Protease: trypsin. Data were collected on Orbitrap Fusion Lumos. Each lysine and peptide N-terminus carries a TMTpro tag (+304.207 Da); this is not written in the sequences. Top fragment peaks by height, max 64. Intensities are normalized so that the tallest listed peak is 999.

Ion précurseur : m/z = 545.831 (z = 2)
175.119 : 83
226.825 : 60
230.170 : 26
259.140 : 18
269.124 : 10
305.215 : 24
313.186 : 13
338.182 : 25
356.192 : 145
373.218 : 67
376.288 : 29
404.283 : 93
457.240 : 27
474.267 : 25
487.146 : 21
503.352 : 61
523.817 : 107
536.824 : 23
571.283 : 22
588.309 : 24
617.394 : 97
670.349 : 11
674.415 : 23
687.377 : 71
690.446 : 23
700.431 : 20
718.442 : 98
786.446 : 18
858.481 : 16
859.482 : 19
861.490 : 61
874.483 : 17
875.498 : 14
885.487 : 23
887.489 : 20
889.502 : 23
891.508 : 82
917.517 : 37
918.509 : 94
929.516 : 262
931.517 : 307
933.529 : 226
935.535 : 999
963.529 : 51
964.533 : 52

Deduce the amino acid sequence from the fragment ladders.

At charge 2+, a precursor m/z of 545.831 gives a neutral mass of 1089.647 Da.

y series, read from the C-terminus, starting from water plus a proton (19.018):
y1 175.119: +156.101 = R
y3 373.218: +198.099 = maybe P + T; order not shown
y4 474.267: +101.049 = T
y5 588.309: +114.042 = N
y6 687.377: +99.068 = V
From the final y ion to the whole peptide (MH+): 403.28 = V with the terminal +304.21

b series, reading in from the N-terminus, initial value a proton (1.007):
b1 404.283: +403.276 = V with the terminal +304.21
b2 503.352: +99.069 = V
b3 617.394: +114.042 = N
b4 718.442: +101.048 = T
From the final b ion to the whole peptide (MH+ minus water): 354.20 = a gap, left open

From these steps alone: VVNT{198.099}R.

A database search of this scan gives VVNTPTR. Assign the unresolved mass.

The gap of 198.099 is PT, calculated 198.100.
Total: 1089.647 Da calculated, 1089.647 Da from the precursor.

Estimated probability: 99%
Ion assignments: 175.119 = y1 +R, 373.218 = y3 +PT, 474.267 = y4 +T, 588.309 = y5 +N, 687.377 = y6 +V, 404.283 = b1 +V, 503.352 = b2 +V, 617.394 = b3 +N, 718.442 = b4 +T, 259.140 = y2-17, 356.192 = y3-17, 457.240 = y4-17, 571.283 = y5-17, 670.349 = y6-17, 700.431 = b4-18, 376.288 = a1, 690.446 = a4, 536.824 = p-18^2, 305.215 = cleaved tag